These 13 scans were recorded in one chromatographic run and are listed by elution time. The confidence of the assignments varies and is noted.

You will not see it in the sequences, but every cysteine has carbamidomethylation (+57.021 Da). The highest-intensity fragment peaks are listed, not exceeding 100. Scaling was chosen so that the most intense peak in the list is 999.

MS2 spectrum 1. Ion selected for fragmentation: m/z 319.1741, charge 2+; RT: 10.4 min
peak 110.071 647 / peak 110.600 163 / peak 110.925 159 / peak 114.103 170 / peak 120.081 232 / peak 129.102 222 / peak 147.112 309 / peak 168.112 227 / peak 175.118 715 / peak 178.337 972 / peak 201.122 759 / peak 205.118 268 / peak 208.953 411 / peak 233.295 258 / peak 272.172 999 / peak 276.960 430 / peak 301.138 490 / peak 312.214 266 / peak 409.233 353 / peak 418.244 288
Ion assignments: none made
Proposed peptide: no confident match

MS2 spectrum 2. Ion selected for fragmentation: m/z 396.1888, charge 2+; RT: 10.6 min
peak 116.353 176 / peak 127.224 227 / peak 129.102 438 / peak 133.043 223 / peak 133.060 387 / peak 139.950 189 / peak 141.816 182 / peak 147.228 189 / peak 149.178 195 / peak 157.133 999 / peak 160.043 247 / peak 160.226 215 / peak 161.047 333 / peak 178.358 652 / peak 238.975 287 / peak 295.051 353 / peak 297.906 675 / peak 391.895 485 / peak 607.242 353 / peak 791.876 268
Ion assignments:
133.060 y1+ +N
607.242 y5+
157.133 a2+
133.043 immonium C(cam)
Proposed peptide: ALKDACN
Chance of being right: 55%

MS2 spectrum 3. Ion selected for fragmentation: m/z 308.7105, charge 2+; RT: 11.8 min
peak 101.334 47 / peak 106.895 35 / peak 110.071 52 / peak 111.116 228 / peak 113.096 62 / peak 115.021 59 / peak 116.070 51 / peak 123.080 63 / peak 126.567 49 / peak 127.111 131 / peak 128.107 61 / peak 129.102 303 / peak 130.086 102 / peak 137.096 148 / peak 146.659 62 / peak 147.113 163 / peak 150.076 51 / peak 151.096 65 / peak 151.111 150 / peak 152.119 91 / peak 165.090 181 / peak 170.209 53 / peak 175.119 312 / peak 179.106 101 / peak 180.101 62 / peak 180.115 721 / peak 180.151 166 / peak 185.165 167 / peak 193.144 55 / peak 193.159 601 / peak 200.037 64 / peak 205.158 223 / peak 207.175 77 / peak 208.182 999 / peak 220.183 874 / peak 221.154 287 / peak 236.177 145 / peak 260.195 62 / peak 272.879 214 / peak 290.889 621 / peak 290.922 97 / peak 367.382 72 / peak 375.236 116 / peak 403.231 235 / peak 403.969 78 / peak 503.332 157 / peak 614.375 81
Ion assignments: none made
Proposed peptide: not identified

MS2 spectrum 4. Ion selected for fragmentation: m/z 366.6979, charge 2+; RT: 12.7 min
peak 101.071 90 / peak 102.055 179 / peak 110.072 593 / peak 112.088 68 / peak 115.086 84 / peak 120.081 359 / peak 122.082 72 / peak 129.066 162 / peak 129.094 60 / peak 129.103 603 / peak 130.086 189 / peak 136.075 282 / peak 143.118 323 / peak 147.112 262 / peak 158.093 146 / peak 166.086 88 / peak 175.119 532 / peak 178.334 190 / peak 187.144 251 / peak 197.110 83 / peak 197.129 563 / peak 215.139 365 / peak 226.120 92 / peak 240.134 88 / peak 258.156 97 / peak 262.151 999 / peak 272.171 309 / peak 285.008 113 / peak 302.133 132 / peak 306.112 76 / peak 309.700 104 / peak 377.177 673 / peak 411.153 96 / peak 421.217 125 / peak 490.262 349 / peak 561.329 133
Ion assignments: none made
Proposed peptide: no confident match

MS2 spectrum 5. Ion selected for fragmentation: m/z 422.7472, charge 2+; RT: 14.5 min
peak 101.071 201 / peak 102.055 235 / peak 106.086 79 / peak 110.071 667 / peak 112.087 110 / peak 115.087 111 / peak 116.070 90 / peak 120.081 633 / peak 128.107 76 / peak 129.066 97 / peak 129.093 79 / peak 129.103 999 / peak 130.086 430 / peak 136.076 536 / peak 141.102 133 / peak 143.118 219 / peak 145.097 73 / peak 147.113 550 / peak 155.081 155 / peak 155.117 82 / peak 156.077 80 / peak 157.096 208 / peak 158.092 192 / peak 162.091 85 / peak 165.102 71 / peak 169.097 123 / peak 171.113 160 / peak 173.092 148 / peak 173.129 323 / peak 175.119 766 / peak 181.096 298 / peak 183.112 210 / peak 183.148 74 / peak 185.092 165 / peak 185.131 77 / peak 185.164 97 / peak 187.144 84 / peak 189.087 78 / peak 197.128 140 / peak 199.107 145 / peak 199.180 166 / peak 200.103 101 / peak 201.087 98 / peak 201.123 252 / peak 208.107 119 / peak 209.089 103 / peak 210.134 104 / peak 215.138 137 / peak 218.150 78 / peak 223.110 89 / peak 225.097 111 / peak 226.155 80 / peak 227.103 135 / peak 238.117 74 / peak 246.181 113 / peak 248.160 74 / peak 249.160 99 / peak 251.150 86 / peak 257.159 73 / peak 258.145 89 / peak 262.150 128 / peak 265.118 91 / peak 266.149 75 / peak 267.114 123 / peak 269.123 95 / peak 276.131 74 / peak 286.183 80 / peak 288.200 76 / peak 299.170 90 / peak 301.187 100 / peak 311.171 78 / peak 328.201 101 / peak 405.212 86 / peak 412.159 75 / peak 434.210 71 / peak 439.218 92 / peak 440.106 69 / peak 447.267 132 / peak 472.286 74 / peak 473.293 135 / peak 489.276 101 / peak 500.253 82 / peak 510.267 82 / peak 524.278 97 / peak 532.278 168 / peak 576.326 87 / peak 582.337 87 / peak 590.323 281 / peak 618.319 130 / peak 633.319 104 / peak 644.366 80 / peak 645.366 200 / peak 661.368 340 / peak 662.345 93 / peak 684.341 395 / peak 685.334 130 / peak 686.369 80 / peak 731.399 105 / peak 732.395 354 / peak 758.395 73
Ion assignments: none made
Proposed peptide: unknown

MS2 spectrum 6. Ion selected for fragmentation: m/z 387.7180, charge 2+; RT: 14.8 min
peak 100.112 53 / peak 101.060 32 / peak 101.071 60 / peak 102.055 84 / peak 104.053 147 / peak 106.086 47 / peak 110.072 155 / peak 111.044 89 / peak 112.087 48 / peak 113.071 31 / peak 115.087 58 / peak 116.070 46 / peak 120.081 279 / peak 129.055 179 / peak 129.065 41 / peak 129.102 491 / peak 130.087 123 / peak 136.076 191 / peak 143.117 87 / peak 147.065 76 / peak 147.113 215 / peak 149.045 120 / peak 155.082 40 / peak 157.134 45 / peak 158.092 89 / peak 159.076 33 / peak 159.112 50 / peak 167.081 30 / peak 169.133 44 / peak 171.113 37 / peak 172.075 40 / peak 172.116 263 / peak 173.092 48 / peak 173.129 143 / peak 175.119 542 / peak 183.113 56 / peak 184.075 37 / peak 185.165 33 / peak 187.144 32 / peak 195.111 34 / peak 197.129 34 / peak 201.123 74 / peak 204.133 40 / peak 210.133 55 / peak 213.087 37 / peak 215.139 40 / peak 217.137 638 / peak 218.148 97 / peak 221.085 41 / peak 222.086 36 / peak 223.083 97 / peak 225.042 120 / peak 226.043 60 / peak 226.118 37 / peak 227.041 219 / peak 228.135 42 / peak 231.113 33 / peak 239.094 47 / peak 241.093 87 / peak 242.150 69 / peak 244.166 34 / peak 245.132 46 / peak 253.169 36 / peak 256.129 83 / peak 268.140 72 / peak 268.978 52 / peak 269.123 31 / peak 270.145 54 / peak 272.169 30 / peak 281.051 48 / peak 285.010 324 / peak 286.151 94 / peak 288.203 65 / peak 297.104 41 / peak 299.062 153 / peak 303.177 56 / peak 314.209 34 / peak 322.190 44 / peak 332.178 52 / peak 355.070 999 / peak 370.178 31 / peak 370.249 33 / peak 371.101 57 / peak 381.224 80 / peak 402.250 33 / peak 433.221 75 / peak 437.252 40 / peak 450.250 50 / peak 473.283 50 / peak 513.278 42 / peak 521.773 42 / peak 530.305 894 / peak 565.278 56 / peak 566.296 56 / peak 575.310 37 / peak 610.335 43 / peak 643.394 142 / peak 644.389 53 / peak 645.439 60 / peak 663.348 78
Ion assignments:
175.119 y1+ +R
303.177 y2+ +Q
473.283 y4+ +GL
530.305 y5+ +G
643.394 y6+ +I
245.132 b2+ +MI
158.092 y1-NH3+
286.151 y2-NH3+
513.278 y5-NH3+
217.137 a2+
228.135 int IGG
101.071 immonium Q
104.053 immonium M
112.087 immonium R-NH3
Proposed peptide: MIGGLQR
Chance of being right: 75%

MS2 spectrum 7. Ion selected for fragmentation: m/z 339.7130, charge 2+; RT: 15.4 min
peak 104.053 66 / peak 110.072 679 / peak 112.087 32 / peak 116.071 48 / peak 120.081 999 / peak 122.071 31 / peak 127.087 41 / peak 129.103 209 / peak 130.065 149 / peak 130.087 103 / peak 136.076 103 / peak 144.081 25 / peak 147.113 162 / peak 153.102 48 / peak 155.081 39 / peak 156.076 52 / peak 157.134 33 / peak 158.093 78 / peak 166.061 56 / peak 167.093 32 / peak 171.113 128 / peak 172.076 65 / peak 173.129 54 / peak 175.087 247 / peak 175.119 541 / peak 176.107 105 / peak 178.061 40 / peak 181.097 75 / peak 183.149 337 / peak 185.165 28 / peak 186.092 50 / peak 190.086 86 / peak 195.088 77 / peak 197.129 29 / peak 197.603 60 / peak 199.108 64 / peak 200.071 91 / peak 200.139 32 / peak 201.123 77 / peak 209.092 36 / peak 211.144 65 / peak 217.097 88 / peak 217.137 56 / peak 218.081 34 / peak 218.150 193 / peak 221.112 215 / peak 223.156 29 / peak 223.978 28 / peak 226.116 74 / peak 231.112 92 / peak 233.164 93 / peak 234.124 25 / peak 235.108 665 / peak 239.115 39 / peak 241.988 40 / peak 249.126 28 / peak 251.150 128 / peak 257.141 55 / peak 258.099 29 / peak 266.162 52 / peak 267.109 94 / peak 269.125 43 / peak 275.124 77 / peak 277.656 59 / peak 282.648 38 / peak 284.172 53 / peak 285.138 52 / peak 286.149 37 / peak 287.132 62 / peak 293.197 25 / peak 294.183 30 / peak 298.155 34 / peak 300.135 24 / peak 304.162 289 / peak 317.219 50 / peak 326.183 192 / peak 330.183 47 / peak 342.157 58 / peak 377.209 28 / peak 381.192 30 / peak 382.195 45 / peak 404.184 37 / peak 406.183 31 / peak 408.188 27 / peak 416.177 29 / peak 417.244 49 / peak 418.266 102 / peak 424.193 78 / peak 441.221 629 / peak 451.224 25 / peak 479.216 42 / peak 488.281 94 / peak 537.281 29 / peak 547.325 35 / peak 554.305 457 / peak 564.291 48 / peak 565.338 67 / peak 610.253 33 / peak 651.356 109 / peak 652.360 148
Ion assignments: none made
Proposed peptide: none found

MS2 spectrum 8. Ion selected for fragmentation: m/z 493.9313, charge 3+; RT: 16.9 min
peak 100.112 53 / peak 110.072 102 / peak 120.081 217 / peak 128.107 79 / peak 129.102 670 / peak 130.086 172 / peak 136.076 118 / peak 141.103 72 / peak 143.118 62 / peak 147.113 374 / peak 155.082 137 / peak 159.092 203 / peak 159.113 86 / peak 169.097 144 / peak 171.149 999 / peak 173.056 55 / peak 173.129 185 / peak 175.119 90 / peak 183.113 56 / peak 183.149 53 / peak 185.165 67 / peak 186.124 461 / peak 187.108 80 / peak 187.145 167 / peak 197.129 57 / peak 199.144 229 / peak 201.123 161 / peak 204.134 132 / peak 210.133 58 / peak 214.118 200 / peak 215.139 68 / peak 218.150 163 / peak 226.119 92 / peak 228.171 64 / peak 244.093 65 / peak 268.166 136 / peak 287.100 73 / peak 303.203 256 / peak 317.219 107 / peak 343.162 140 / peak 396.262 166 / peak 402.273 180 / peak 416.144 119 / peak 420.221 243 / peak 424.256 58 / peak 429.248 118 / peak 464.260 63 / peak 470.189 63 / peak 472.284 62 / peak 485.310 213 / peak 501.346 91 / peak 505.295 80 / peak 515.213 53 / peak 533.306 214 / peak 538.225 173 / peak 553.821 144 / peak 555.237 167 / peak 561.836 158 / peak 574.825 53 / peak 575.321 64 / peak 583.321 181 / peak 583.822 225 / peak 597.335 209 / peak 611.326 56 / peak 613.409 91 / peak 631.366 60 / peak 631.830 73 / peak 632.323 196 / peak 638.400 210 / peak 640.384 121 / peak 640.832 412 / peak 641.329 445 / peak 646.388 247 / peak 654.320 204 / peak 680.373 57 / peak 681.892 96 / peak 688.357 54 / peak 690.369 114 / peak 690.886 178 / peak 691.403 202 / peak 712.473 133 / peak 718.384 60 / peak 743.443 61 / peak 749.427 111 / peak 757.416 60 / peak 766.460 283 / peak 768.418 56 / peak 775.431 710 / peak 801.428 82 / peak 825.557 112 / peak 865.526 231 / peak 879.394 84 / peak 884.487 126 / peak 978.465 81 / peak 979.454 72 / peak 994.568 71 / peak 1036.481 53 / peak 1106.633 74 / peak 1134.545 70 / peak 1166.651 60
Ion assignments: none made
Proposed peptide: no peptide assigned
Part of the spectrum fits: VVDGNEVQHVVGVK [z=3] - y1+ 147.113, b2+ 199.144, y3+ 303.203, y4+ 402.273, y6+ 638.400, y7+ 766.460, y8+ 865.526, b9+ 978.465, y9+ 994.568

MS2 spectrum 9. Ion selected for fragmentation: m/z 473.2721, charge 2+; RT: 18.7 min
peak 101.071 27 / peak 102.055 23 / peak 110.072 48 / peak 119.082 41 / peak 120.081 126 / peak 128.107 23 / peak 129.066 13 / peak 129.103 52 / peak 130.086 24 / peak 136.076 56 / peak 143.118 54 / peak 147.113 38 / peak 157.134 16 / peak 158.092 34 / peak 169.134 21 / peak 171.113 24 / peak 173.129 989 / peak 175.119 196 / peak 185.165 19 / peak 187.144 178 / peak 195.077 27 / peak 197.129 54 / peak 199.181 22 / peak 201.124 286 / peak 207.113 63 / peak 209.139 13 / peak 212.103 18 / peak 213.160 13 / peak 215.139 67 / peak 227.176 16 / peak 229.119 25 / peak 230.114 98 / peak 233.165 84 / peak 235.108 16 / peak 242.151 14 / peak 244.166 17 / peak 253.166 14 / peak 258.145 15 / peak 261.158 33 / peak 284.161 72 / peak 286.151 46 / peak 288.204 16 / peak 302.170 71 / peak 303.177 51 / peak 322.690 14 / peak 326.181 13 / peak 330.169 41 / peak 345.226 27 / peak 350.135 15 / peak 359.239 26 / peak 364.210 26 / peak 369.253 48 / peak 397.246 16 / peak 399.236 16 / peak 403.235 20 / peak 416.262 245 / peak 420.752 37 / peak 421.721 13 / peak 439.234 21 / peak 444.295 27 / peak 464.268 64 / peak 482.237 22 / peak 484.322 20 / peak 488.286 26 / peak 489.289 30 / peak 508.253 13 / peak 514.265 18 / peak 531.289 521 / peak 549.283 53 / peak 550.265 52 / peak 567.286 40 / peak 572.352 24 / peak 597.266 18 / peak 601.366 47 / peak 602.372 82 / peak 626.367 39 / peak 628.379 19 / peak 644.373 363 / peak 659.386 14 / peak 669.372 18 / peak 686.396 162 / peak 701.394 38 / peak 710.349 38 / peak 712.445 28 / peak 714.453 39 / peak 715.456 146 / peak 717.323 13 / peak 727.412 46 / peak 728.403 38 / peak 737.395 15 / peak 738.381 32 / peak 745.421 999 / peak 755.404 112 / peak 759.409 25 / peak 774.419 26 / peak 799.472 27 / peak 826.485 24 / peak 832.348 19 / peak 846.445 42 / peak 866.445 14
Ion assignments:
175.119 y1+ +R
303.177 y2+ +Q
416.262 y3+ +I
531.289 y4+ +D
644.373 y5+ +L
322.690 y5++
745.421 y6+ +T
201.124 b2+ +SL
302.170 b3+ +T
158.092 y1-NH3+
286.151 y2-NH3+
399.236 y3-NH3+
514.265 y4-NH3+
626.367 y5-H2O+
727.412 y6-H2O+
364.210 y6-H2O++
420.752 y7-H2O++
284.161 b3-H2O+
397.246 b4-H2O+
173.129 a2+
464.268 p-H2O++
187.144 int LT-CO
197.129 int LT-H2O
215.139 int LT
229.119 int LD
242.151 int IQ
101.071 immonium Q
Proposed peptide: SLTLDIQR
Chance of being right: 95%

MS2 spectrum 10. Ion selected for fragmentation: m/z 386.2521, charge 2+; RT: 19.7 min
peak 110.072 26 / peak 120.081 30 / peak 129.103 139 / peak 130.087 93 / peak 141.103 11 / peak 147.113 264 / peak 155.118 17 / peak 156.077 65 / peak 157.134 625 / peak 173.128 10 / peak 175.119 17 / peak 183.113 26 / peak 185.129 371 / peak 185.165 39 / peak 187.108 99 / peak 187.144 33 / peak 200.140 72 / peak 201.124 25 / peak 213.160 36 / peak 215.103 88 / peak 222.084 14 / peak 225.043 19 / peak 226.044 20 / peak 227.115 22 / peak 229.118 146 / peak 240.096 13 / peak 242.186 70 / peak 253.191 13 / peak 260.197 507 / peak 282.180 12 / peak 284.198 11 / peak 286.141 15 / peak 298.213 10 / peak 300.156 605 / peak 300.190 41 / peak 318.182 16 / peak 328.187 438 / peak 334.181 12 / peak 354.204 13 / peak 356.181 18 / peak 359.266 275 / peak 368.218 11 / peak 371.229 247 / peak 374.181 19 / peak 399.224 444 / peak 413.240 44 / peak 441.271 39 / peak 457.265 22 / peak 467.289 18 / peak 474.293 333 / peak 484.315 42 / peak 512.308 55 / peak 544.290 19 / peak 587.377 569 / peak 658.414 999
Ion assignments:
147.113 y1+ +K
260.197 y2+ +L
359.266 y3+ +V
474.293 y4+ +D
587.377 y5+ +I
658.414 y6+ +A
185.129 b2+ +IA
298.213 b3+ +I
413.240 b4+ +D
512.308 b5+ +V
129.103 y1-H2O+
130.087 y1-NH3+
242.186 y2-H2O+
457.265 y4-NH3+
157.134 a2+
484.315 a5+
185.165 int VL-CO
187.108 int DV-CO
201.124 int ID-CO
213.160 int VL
215.103 int DV
229.118 int ID
300.156 int AID
328.187 int IDV
399.224 int AIDV
441.271 int IDVL
Proposed peptide: IAIDVLK
Chance of being right: 90%

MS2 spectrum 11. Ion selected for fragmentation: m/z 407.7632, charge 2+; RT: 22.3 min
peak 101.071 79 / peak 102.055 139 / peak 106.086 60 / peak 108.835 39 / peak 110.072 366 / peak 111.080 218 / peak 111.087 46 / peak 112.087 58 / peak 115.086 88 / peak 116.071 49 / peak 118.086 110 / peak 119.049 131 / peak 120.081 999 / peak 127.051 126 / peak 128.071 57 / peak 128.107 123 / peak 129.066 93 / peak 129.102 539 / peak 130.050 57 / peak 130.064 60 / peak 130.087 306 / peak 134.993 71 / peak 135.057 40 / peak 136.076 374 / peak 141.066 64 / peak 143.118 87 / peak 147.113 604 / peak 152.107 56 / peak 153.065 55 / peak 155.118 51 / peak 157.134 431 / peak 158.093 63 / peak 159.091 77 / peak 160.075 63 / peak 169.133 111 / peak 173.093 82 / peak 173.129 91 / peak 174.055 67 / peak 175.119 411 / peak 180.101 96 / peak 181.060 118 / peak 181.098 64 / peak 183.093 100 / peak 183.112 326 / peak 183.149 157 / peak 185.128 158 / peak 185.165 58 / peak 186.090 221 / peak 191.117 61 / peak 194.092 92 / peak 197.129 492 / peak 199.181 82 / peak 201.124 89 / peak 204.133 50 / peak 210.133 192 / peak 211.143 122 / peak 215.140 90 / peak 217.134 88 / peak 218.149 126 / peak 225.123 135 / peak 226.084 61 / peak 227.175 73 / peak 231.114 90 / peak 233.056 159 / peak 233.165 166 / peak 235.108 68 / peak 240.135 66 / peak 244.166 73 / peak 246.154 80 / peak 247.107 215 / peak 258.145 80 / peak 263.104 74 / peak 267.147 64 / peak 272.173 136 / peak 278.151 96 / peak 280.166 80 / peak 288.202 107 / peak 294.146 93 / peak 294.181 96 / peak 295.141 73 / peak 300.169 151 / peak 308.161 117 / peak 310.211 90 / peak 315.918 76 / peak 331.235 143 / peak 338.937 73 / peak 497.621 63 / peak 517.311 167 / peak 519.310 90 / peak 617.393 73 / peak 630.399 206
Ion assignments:
147.113 y1+ +K
218.149 y2+ +A
331.235 y3+ +L
517.311 y4+ +W
630.399 y5+ +L
185.128 b2+ +AL
129.102 y1-H2O+
130.087 y1-NH3+
201.124 y2-NH3+
157.134 a2+
159.091 immonium W
Proposed peptide: ALLWLAK
Chance of being right: 80%

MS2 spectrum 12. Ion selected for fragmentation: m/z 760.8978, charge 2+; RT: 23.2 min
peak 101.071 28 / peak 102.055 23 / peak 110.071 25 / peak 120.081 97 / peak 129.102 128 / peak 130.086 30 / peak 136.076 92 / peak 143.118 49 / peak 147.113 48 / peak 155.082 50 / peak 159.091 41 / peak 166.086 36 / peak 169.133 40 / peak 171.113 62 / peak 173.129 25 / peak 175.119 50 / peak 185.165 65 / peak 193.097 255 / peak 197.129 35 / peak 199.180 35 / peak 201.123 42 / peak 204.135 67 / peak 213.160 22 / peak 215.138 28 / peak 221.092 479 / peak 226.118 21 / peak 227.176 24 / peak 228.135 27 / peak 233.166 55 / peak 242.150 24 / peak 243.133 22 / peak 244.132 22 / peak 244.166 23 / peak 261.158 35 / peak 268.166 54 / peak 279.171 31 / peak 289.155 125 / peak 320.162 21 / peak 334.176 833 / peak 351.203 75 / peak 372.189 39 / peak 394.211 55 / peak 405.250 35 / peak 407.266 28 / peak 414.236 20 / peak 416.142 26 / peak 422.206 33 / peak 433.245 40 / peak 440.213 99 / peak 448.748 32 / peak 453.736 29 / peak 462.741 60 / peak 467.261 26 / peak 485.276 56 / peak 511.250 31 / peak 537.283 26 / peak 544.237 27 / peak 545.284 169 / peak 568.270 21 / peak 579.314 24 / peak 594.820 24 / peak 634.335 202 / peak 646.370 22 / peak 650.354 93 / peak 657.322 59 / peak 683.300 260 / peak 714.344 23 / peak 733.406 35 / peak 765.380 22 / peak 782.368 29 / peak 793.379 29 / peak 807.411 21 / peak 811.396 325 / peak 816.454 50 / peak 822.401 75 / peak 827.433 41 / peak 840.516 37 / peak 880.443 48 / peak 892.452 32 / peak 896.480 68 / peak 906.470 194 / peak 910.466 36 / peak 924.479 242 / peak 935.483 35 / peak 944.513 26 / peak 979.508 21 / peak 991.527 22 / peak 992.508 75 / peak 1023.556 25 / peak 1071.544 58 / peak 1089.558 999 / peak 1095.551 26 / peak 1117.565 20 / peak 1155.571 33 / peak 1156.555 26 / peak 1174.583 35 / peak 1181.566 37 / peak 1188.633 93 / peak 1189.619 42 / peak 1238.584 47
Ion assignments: none made
Proposed peptide: no confident match

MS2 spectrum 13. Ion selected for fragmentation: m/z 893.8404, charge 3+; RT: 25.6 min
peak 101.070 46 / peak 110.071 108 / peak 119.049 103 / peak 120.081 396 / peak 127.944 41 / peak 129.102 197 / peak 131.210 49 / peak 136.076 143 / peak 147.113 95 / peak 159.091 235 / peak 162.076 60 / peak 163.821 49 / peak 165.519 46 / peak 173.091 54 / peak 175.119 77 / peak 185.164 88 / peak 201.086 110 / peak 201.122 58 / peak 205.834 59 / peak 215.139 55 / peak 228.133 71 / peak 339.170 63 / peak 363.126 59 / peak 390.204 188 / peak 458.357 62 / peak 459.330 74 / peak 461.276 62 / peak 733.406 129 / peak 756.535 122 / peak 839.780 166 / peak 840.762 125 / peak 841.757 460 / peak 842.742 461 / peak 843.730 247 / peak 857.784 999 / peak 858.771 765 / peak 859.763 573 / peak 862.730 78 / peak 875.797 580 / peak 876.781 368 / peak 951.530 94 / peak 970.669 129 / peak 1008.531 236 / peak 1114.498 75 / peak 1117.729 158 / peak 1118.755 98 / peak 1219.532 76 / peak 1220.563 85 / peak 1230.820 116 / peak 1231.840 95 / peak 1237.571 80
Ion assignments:
147.113 y1+ +K
459.330 y4+ +ALK
756.535 y7+ +VVV
970.669 y9+ +TI
1117.729 y10+ +F
1230.820 y11+ +I
129.102 y1-H2O+
339.170 b3-NH3+
1219.532 b10-H2O+
101.070 a1+
120.081 immonium F
159.091 immonium W
Proposed peptide: QNLGWWTM(ox)GFLVIFTIVVVALKK
Chance of being right: 90%

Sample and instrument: The sample analysed here came from Vibrio cholerae O1 biovar El Tor str. N16961. Membrane fractions of Vibrio cholerae wild type, a glpG deletion mutant and an rssP insertion mutant were compared by label-free proteomics. The aim was to find proteins that need the rhomboid proteases GlpG or RssP for membrane localization. The sample: strain: N16961; material: membrane fraction; fraction: gel band 10. Digestion: trypsin. These spectra were measured on Orbitrap Fusion Lumos.